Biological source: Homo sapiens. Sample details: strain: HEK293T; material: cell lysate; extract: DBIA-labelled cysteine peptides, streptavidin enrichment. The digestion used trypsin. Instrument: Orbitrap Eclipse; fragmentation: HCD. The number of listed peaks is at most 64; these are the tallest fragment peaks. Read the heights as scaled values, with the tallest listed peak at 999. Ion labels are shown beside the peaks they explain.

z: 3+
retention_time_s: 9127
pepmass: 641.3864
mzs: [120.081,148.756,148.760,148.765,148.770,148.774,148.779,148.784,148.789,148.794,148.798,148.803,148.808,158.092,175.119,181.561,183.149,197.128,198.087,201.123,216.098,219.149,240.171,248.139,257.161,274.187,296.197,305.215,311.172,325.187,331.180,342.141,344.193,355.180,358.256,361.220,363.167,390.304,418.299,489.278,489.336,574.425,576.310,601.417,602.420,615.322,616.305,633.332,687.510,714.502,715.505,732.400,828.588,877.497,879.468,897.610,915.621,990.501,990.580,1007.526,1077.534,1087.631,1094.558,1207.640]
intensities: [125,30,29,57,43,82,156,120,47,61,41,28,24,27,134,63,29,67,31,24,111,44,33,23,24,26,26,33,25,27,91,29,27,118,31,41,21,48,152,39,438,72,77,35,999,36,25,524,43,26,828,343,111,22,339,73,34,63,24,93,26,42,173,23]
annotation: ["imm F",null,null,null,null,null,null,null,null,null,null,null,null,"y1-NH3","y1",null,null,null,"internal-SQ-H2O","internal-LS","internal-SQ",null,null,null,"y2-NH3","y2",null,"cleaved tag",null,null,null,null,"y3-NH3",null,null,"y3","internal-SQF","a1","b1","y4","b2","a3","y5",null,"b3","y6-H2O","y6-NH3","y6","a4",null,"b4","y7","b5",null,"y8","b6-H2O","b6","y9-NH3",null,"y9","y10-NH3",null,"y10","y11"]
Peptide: [TMTpro]-LALLLSQFVGSQSVR
Match confidence: confident
Formula: C81[13C]7H149N21[15N]2O24; Explained intensity: 78%; Cleavages seen: 14 of 14; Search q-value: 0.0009; Protein match: Nuclear pore complex protein Nup98-Nup96 (NUP98, P52948); Residues: 1358-1372; Taxon: Homo sapiens